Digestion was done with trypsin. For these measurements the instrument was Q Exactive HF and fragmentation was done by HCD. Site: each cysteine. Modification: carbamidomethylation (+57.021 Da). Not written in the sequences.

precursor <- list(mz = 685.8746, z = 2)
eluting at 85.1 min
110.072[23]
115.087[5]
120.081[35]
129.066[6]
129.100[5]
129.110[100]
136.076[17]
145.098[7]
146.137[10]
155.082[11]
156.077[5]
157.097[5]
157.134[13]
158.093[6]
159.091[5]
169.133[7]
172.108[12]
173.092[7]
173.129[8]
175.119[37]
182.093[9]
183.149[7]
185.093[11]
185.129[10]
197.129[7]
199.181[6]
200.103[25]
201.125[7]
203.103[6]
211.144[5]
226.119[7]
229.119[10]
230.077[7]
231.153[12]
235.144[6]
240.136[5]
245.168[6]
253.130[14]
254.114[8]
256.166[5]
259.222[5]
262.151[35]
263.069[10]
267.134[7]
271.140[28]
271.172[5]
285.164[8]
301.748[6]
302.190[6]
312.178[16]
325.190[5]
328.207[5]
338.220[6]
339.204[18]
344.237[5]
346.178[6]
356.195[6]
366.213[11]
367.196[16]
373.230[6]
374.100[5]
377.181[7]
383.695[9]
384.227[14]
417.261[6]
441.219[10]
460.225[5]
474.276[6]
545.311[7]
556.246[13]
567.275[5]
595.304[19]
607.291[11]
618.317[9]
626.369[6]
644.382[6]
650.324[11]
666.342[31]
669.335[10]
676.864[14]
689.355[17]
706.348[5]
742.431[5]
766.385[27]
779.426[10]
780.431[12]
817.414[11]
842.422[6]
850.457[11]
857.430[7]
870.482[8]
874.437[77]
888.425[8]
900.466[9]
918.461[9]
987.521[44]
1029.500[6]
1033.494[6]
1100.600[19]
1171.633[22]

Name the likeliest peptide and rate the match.
QAALLGQALQDSR
Probability correct: 99%
Close rivals: nothing close

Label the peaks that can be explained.
| m/z | ion |
|---|---|
| 158.093 | y1-NH3 |
| 172.108 | a2 |
| 175.119 | y1 |
| 182.093 | b2-H2O |
| 200.103 | b2 |
| 253.130 | b3-H2O |
| 254.114 | b3-NH3 |
| 256.166 | AAL internal |
| 262.151 | y2 |
| 271.140 | b3 |
| 366.213 | b4-H2O |
| 367.196 | b4-NH3 |
| 377.181 | y3 |
| 384.227 | b4 |
| 618.317 | y5 |
| 676.864 | parent-H2O^2 |
| 689.355 | y6 |
| 817.414 | y7 |
| 874.437 | y8 |
| 987.521 | y9 |
| 1100.600 | y10 |
| 1171.633 | y11 |